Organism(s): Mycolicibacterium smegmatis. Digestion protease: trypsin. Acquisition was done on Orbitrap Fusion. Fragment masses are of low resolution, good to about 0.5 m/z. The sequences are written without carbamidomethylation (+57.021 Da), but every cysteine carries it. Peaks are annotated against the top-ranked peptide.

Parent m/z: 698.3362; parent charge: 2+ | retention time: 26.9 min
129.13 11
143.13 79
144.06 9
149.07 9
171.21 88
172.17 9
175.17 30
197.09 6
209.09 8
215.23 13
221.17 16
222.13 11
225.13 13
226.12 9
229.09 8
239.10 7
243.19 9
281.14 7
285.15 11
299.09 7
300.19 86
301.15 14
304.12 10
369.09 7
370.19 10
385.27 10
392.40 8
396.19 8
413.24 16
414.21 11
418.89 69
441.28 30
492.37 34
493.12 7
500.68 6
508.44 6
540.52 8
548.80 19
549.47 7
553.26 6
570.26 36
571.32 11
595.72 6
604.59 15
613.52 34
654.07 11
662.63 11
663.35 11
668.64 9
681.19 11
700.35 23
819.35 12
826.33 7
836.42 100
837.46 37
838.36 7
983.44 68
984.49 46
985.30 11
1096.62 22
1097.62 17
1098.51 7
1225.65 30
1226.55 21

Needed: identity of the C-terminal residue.
R, arginine.

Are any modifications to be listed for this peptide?
None to report.

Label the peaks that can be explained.
- y1 +R, 175.17
- y2 +E, 304.12
- y3 +H, 441.28
- y4 +E, 570.26
- y6 +HE, 836.42
- y6++, 418.89
- y7 +F, 983.44
- y7++, 492.37
- y8 +L, 1096.62
- y8++, 548.80
- y9 +E, 1225.65
- y9++, 613.52
- b2 +AV, 171.21
- b3 +E, 300.19
- b4 +L, 413.24
- b7 +FHE, 826.33
- y4-NH3, 553.26
- y6-NH3, 819.35
- a2, 143.13
- a4, 385.27
- y4 iso1, 571.32
- y6 iso1, 837.46
- y7 iso1, 984.49
- y8 iso1, 1097.62
- y9 iso1, 1226.55

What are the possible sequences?
AVELFHEEHER - 0.99

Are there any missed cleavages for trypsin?
None were missed.